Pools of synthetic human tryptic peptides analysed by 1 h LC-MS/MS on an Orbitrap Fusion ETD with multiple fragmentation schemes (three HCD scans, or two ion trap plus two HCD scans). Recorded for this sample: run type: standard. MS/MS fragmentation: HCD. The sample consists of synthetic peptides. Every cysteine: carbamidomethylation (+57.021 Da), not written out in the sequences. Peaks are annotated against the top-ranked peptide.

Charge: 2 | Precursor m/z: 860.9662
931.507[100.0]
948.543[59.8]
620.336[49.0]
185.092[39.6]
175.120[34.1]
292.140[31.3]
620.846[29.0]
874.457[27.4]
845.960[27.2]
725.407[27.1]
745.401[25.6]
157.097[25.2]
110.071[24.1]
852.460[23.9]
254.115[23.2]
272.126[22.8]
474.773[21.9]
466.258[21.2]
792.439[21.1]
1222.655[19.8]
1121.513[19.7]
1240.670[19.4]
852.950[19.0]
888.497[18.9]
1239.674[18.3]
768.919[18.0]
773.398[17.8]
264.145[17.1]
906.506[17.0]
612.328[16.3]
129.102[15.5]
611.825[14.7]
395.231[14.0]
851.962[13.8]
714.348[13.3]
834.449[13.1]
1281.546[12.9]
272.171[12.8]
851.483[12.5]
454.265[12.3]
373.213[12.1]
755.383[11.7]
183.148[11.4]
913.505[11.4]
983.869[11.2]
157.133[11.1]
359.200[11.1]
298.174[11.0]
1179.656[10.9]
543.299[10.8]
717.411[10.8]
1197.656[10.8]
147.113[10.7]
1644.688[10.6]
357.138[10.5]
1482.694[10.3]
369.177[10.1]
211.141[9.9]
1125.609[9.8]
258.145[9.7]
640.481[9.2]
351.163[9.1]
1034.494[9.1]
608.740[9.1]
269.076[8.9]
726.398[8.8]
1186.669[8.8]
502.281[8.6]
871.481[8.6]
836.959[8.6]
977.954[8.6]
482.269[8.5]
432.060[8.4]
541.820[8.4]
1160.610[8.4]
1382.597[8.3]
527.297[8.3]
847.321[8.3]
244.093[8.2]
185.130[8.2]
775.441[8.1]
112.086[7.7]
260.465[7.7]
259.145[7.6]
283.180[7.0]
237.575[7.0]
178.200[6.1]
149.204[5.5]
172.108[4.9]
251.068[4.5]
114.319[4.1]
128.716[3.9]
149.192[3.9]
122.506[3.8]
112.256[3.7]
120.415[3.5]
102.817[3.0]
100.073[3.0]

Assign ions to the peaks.
immonium H 110.071
immonium R-NH3 112.086
a2 157.097
y1 175.120
b2 185.092
b3-H2O 254.115
b3 272.126
y2 272.171
internal-PGH 292.140
internal-SPL 298.174
b4-H2O 351.163
y3 359.200
b4 369.177
internal-PSPL 395.231
a5 454.265
y9-NH3^2+ 466.258
y9^2+ 474.773
b5 482.269
internal-PLPGH 502.281
y10^2+ 543.299
y12-NH3^2+ 611.825
y12-NH3^2+ 13C 612.328
y12^2+ 620.336
y14^2+ 725.407
a8 745.401
b8-H2O 755.383
y15^2+ 768.919
b8 773.398
y8-NH3 834.449
y8 851.483
prec-H2O^2+ 851.962
prec-NH3^2+ 852.460
y9-NH3 931.507
y9 948.543
y11-NH3 1125.609
y12-NH3 1222.655
y12 1239.674
y12 13C 1240.670

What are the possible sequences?
  SPSPLPGHPPAPARSPR - 0.99

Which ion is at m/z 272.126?
The ion b3 gives the peak at m/z 272.126; it corresponds to the first 3 residues (SPS), charge 1+.

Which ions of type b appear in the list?
b2, b3, b4, b5 and b8.